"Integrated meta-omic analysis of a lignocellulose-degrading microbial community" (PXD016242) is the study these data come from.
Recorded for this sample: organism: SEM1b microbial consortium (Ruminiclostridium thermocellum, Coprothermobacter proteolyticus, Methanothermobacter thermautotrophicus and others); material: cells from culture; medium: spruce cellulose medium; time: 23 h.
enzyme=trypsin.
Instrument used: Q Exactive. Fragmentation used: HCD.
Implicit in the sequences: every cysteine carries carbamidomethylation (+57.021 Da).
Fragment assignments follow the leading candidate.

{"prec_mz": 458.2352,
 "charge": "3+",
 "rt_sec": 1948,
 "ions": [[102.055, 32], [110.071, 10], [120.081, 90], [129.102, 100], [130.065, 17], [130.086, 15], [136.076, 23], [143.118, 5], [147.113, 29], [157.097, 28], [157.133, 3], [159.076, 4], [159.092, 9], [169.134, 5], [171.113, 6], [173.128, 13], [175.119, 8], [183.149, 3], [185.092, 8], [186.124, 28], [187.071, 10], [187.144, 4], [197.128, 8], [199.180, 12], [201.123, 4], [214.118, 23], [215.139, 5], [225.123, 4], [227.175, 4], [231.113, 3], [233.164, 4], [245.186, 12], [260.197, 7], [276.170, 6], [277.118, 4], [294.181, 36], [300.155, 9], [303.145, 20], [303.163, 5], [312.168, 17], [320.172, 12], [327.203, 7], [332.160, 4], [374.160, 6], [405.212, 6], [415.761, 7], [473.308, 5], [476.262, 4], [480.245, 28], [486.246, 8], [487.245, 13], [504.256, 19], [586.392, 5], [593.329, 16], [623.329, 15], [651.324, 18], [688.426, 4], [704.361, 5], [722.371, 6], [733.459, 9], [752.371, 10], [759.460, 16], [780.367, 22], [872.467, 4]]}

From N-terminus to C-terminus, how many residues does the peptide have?
A total of 11 residues.

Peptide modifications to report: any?
No, nothing to report.

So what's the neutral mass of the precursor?
1371.684 Da, calculated as (m/z − 1.00728) × 3.

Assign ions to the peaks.
imm(E): 102.06
imm(F): 120.08
y(1)-H2O: 129.10
y(1)-NH3: 130.09
imm(Y): 136.08
y(1): 147.11
y(2)-H2O: 276.17
y(2): 294.18
internal-ELG: 300.16
b(2)-NH3: 303.15
b(2): 320.17
internal-PSF: 332.16
y(3)-H2O: 405.21
a(4): 476.26
y(4): 480.25
b(4)-H2O: 486.25
b(4): 504.26
y(5): 593.33
a(5): 623.33
b(5): 651.32
y(6)-H2O: 704.36
y(6): 722.37
a(6): 752.37
b(6): 780.37

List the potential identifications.
YRPSFELGEFK 99%

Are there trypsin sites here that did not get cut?
Missed cleavages: none.

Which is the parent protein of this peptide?
Citramalate synthase (Cthe_2519, A3DIE2, Acetivibrio thermocellus), residues 404 to 414.